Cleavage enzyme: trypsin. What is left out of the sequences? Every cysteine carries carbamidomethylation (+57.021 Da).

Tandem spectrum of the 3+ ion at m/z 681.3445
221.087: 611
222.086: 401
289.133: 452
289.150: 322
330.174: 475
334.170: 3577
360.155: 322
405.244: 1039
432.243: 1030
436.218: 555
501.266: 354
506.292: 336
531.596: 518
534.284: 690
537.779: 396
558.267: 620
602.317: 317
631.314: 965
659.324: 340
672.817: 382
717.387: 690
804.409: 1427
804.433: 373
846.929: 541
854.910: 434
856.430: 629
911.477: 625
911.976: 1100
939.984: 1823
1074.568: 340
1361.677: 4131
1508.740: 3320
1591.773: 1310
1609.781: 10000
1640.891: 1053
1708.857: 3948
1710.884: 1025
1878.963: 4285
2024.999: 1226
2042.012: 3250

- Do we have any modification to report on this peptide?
  Modifications to report: none.

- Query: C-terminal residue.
  That is lysine (K).

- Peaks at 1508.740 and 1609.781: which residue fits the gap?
  The distance between the peaks is 101.041, which fits the residue mass of threonine (T), 101.048.

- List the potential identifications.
  YGLVTFTWGNVSGIDREK
Posterior probability: 99%

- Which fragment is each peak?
  506.29 [a5] | 534.28 [b5] | 537.78 [y10++] | 717.39 [y6] | 911.48 [y16++] | 911.98 [y16++ 13C] | 939.98 [y17++] | 1361.68 [y12] | 1508.74 [y13] | 1591.77 [y14-H2O] | 1609.78 [y14] | 1708.86 [y15] | 1878.96 [y17] | 2042.01 [precursor]

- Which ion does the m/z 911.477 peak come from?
  The signal at m/z 911.477 is annotated y16++: the last 16 residues (LVTFTWGNVSGIDREK), charge 2+.

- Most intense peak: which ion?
  The peak at m/z 1609.781 is assigned to y14, which represents the last 14 residues (TFTWGNVSGIDREK), charge 1+.

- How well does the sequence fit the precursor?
  Error in ppm: -7.4 (calculated m/z 681.3496).